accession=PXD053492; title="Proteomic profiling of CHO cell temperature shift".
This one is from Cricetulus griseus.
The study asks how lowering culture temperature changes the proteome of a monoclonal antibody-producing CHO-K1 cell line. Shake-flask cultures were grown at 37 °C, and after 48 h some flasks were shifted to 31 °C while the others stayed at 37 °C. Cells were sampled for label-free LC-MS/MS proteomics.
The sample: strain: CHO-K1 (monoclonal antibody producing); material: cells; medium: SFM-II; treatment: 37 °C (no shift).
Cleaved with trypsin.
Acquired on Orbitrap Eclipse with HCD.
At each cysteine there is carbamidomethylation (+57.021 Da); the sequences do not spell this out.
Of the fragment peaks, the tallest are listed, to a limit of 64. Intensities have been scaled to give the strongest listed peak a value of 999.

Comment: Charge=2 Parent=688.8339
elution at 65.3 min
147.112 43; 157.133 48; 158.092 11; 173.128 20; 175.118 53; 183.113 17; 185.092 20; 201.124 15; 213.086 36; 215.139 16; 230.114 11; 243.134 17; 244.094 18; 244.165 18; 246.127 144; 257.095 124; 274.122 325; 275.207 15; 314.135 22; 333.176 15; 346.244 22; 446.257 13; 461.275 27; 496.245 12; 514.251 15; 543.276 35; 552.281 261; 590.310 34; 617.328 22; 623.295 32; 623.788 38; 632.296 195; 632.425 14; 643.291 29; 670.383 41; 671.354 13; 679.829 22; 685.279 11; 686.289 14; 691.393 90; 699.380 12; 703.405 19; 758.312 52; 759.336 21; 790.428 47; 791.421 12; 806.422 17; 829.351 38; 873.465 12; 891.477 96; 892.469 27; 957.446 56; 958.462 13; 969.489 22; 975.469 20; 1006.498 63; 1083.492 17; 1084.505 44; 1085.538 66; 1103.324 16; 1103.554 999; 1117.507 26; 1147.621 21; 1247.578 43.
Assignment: ICPDTSLEDAKK
Confidence: near certain
Other candidates: none found
Mods: only the fixed ones
Molecular formula: C57H97N15O22S
Calculated mass: 1375.6653 Da
Bonds covered: 10 of 11
Organism: Cricetulus griseus
Precursor neutral mass: 1375.653 Da
Specificity: one end was not made by the enzyme
Assignments: 147.112: y1; 173.128: int. SL-CO; 183.113: int. SL-H2O; 185.092: int. PD-CO; 201.124: int. SL; 213.086: int. PD; 215.139: int. LE-CO; 243.134: int. LE; 246.127: a2; 274.122: b2; 275.207: y2; 314.135: int. PDT; 346.244: y3; 461.275: y4; 514.251: int. PDTSL; 543.276: y10-H2O²⁺; 552.281: y10²⁺; 590.310: y5; 623.295: y11-H2O²⁺; 623.788: y11-NH3²⁺; 632.296: y11²⁺; 643.291: int. PDTSLE; 679.829: parent-H2O²⁺; 790.428: y7; 873.465: y8-H2O; 891.477: y8; 1006.498: y9; 1085.538: y10-H2O; 1103.554: y10